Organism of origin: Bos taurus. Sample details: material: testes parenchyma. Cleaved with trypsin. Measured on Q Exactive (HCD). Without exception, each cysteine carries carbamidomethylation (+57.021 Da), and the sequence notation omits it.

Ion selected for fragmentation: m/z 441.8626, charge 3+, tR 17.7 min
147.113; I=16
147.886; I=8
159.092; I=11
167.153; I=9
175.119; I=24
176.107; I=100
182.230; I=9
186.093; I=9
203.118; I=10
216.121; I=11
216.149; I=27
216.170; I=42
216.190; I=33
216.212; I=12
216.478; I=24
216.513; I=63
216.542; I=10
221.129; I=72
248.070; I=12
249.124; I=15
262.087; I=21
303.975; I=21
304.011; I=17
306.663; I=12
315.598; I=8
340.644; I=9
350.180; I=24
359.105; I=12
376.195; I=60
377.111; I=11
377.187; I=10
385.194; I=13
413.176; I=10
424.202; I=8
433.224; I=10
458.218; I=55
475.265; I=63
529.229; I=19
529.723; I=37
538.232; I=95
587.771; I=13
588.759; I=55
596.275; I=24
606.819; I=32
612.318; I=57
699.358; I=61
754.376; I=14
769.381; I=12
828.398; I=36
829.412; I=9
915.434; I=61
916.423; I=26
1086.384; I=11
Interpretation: FTCSESHVNSR (confident, 99%)
Formula: C53H82N18O20S
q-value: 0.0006
Protein match: Cation-independent mannose-6-phosphate receptor (IGF2R, P08169)
Organism: Bos taurus
Ion assignments:
147.113; I=16 "unknown"
147.886; I=8 "unknown"
159.092; I=11 "unknown"
167.153; I=9 "unknown"
175.119; I=24 "y1"
176.107; I=100 "unknown"
182.230; I=9 "unknown"
186.093; I=9 "unknown"
203.118; I=10 "unknown"
216.121; I=11 "unknown"
216.149; I=27 "unknown"
216.170; I=42 "unknown"
216.190; I=33 "unknown"
216.212; I=12 "unknown"
216.478; I=24 "unknown"
216.513; I=63 "unknown"
216.542; I=10 "unknown"
221.129; I=72 "a2"
248.070; I=12 "internal CS"
249.124; I=15 "b2"
262.087; I=21 "internal TC"
303.975; I=21 "unknown"
304.011; I=17 "unknown"
306.663; I=12 "y5^2"
315.598; I=8 "unknown"
340.644; I=9 "unknown"
350.180; I=24 "y6^2"
359.105; I=12 "internal CSE-H2O"
376.195; I=60 "y3"
377.111; I=11 "internal CSE"
377.187; I=10 "unknown"
385.194; I=13 "unknown"
413.176; I=10 "unknown"
424.202; I=8 "unknown"
433.224; I=10 "unknown"
458.218; I=55 "y8^2"
475.265; I=63 "y4"
529.229; I=19 "y9-H2O^2"
529.723; I=37 "y9-NH3^2"
538.232; I=95 "y9^2"
587.771; I=13 "unknown"
588.759; I=55 "y10^2"
596.275; I=24 "unknown"
606.819; I=32 "unknown"
612.318; I=57 "y5"
699.358; I=61 "y6"
754.376; I=14 "unknown"
769.381; I=12 "unknown"
828.398; I=36 "y7"
829.412; I=9 "unknown"
915.434; I=61 "y8"
916.423; I=26 "unknown"
1086.384; I=11 "unknown"